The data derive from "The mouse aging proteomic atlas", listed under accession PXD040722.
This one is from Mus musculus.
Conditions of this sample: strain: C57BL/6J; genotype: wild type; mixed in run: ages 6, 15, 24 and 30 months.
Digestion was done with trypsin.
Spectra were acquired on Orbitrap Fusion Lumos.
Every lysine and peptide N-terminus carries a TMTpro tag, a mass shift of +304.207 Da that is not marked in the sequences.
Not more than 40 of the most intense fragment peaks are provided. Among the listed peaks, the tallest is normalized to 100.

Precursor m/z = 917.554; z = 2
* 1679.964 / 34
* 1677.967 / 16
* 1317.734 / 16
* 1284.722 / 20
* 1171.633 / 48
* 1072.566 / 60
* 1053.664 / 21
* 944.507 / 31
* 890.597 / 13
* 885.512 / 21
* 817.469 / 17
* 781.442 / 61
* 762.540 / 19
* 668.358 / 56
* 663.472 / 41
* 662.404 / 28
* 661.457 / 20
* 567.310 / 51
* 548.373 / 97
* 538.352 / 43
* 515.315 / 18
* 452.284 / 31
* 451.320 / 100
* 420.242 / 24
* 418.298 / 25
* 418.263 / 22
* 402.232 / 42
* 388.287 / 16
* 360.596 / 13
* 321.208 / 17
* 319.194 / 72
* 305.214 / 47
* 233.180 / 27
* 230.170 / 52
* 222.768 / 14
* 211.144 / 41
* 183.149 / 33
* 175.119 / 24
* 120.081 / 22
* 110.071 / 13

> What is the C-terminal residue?
Lysine [K].

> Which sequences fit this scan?
FDTIYQVLVK, almost certain

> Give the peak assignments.
451.320: y1, 781.442: b4, 1072.566: b6, 668.358: b3, 567.310: b2, 1171.633: b7, 305.214: intact tag, 663.472: y3, 944.507: b5, 452.284: b1, 120.081: F immonium, 1053.664: y6, 1284.722: b8, 762.540: y4, 890.597: y5

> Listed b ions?
b1, b2, b3, b4, b5, b6, b7 and b8.